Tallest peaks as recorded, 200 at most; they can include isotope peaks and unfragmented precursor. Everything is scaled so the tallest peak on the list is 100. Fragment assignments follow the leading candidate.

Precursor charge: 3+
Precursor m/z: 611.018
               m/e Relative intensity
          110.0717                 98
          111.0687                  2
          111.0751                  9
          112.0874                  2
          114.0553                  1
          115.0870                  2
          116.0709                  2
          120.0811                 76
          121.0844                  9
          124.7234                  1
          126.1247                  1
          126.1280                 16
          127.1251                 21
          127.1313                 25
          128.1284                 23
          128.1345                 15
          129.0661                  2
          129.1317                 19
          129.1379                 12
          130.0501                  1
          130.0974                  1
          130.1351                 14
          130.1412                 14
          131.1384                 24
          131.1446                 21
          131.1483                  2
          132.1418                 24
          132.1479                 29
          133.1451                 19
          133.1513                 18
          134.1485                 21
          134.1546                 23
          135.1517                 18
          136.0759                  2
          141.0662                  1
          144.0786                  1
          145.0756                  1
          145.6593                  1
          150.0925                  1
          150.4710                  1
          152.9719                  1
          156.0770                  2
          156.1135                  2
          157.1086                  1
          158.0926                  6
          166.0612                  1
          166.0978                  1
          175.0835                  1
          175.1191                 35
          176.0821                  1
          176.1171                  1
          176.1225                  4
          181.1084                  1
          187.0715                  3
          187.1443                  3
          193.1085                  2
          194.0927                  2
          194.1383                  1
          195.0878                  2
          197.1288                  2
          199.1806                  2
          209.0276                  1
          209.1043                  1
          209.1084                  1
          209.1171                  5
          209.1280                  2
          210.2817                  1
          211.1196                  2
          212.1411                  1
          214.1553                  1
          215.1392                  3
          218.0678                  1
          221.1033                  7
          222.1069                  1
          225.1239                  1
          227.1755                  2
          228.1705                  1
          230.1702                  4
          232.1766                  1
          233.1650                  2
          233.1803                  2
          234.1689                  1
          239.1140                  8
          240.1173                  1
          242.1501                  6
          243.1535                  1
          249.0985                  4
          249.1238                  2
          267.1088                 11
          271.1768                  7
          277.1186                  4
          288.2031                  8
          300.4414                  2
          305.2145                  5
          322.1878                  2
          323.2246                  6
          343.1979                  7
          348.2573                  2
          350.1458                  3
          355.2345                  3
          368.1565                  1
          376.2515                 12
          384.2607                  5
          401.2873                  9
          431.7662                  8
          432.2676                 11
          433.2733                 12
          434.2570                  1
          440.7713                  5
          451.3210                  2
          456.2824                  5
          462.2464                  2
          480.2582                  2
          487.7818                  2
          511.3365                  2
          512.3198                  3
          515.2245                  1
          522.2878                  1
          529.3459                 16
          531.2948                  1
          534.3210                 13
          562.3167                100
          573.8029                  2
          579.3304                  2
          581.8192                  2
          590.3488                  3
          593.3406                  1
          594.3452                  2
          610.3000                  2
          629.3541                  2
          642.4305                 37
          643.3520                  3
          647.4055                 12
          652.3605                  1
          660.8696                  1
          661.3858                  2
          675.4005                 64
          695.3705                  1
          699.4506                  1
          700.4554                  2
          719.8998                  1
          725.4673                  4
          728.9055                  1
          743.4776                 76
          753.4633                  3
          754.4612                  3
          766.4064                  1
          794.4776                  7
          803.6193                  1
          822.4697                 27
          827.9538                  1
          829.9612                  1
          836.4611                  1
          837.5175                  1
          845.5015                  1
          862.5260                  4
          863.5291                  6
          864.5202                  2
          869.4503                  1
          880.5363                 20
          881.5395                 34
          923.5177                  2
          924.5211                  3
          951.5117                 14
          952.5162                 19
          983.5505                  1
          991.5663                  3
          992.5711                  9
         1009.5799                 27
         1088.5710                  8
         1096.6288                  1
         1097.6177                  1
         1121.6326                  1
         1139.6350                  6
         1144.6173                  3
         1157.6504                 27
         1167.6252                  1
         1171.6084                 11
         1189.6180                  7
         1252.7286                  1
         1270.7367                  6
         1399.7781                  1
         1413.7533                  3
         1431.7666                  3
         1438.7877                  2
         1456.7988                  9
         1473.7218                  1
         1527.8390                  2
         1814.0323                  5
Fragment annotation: 175.1191 [y1 +R] | 288.2031 [y2 +I] | 401.2873 [y3 +L] | 529.3459 [y4 +Q] | 642.4305 [y5 +L] | 743.4776 [y6 +T] | 880.5363 [y7 +H] | 440.7713 [y7++] | 1009.5799 [y8 +E] | 376.2515 [b1 +[TMTpro]-A] | 433.2733 [b2 +G] | 562.3167 [b3 +E] | 675.4005 [b4 +I] | 822.4697 [b5 +F] | 951.5117 [b6 +E] | 1088.5710 [b7 +H] | 1189.6180 [b8 +T] | 157.1086 [y1-H2O] | 158.0926 [y1-NH3] | 271.1768 [y2-NH3] | 384.2607 [y3-NH3] | 511.3365 [y4-H2O] | 512.3198 [y4-NH3] | 725.4673 [y6-H2O] | 862.5260 [y7-H2O] | 431.7662 [y7-H2O++] | 991.5663 [y8-H2O] | 1171.6084 [b8-H2O] | 348.2573 [a1] | 534.3210 [a3] | 647.4055 [a4] | 794.4776 [a5] | 923.5177 [a6] | 187.0715 [internal GE] | 187.1443 [internal TL-CO] | 197.1288 [internal TL-H2O] | 199.1806 [internal LI-CO] | 211.1196 [internal HT-CO] | 214.1553 [internal LQ-CO] | 215.1392 [internal TL] | 221.1033 [internal HT-H2O] | 227.1755 [internal LI] | 239.1140 [internal HT] | 242.1501 [internal LQ] | 249.0985 [internal EH-H2O] | 249.1238 [internal FE-CO] | 267.1088 [internal EH] | 277.1186 [internal FE] | 343.1979 [internal TLQ] | 350.1458 [internal EHT-H2O] | 355.2345 [internal LQL] | 368.1565 [internal EHT] | 456.2824 [internal TLQL] | 480.2582 [internal HTLQ] | 515.2245 [internal FEHT] | 110.0717 [immonium H] | 112.0874 [immonium R-NH3] | 120.0811 [immonium F] | 305.2145 [intact tag] | 126.1247 [reporter] | 126.1280 [reporter] | 127.1251 [reporter] | 127.1313 [reporter] | 128.1284 [reporter] | 128.1345 [reporter] | 129.1317 [reporter] | 129.1379 [reporter] | 130.1351 [reporter] | 130.1412 [reporter] | 131.1384 [reporter] | 131.1446 [reporter] | 131.1483 [reporter] | 132.1418 [reporter] | 132.1479 [reporter] | 133.1451 [reporter] | 133.1513 [reporter] | 134.1485 [reporter] | 134.1546 [reporter] | 135.1517 [reporter] | 111.0751 [immonium H iso1] | 121.0844 [immonium F iso1] | 176.1225 [y1 iso1] | 222.1069 [internal HT-H2O iso1] | 240.1173 [internal HT iso1] | 243.1535 [internal LQ iso1]
Interpretation: [TMTpro]-AGEIFEHTLQLIR
ID confidence: 99%
Modifications: a TMTpro tag on the N-terminus | Elemental formula: C77[13C]7H136N20[15N]2O23 | Calculated monoisotopic mass: 1830.0324 Da | Matched intensity: 81% | Backbone bonds with an ion: 12 of 12 | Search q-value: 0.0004 | Observed mass: 1830.032 Da

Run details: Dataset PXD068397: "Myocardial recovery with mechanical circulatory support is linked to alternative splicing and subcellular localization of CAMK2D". Sample: Homo sapiens. The protease here was trypsin. Instrument used: Q Exactive HF-X. Fragment peaks have been charge-reduced to 1+ wherever their charge could be determined.